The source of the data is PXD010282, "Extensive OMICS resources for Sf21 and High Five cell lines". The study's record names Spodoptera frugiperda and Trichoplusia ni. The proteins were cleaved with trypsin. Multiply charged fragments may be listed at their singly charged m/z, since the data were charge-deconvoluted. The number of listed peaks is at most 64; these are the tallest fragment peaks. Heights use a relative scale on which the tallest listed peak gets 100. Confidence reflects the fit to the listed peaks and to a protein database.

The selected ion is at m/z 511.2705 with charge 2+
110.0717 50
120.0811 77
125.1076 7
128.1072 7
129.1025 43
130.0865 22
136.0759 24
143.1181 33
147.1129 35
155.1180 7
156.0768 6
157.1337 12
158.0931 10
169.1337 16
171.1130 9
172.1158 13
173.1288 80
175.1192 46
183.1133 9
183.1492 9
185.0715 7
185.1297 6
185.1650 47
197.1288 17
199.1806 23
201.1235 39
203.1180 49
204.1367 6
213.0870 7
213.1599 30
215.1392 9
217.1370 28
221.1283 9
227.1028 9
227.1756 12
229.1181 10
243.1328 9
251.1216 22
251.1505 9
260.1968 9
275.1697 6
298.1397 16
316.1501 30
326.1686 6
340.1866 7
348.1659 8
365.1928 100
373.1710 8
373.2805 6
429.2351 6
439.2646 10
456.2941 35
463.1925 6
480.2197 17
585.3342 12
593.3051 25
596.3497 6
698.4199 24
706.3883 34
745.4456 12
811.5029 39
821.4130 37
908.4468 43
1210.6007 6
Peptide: LSDLLDW(kyn)R (0.90)
PTMs: oxidation to kynurenine on W7 | Chemical formula: C45H72N12O15 | Monoisotopic mass: 1020.5240 Da | Precursor mass error: +2.4 ppm | Bonds covered: 7 of 7 | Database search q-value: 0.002 | Precursor neutral mass: 1020.526 Da
Matched peaks:
m/z 158.0931: y1-17
m/z 173.1288: a2
m/z 175.1192: y1
m/z 183.1133: b2-18
m/z 201.1235: b2
m/z 298.1397: b3-18
m/z 316.1501: b3
m/z 348.1659: y2-17
m/z 365.1928: y2
m/z 429.2351: b4
m/z 463.1925: y3-17
m/z 480.2197: y3
m/z 593.3051: y4
m/z 706.3883: y5
m/z 821.4130: y6
m/z 908.4468: y7